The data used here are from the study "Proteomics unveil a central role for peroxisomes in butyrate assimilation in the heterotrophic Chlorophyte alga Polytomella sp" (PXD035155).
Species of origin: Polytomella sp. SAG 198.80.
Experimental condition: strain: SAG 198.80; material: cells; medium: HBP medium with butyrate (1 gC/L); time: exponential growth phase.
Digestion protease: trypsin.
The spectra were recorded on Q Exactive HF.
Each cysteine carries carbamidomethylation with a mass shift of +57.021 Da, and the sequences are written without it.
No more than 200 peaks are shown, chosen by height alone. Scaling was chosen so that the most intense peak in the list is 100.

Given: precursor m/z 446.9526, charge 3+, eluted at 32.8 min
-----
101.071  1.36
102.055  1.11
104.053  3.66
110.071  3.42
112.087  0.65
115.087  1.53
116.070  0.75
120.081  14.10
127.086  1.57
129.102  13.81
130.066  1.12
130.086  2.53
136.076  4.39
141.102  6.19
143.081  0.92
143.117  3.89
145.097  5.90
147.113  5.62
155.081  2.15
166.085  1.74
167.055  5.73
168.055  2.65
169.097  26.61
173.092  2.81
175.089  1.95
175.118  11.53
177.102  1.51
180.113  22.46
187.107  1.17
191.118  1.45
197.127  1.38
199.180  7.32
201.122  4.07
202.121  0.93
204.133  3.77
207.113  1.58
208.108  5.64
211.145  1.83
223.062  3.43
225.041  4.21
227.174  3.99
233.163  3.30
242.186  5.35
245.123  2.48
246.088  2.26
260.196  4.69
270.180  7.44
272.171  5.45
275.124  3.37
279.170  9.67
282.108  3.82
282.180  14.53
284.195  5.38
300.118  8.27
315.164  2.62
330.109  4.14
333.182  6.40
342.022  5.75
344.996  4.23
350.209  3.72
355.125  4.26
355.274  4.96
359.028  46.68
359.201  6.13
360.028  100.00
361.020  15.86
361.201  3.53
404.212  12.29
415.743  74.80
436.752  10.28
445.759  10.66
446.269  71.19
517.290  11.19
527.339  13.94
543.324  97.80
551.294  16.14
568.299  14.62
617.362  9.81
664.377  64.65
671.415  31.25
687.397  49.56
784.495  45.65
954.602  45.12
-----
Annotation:
ion	m/z
y1 +R	175.118
y3 +AS	333.182
y5 +PL	543.324
y5++	272.171
y6 +K	671.415
y7 +L	784.495
y9 +GI	954.602
y10++ +V	527.339
b2 +TA	173.092
y2-NH3	245.123
b2-H2O	155.081
a2	145.097
internal IVG	270.180
internal PLA	282.180
internal AIV	284.195
imm(R-NH3)	112.087
Interpretation: TAIVGILKPLASR
Probability: 99%
PTMs: none | Calculated mass: 1337.8395 Da | Precursor mass error: -2.6 ppm | Explained intensity: 28% | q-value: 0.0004 | Protein match: DNA replication licensing factor MCM3 (PPAR00522_LOCUS5699, A0A7S0YAH2) | Residues: 253-265 | Neutral mass: 1337.836 Da | Order taken from the database: T1-A2, G5-I6, P9-L10, A11-S12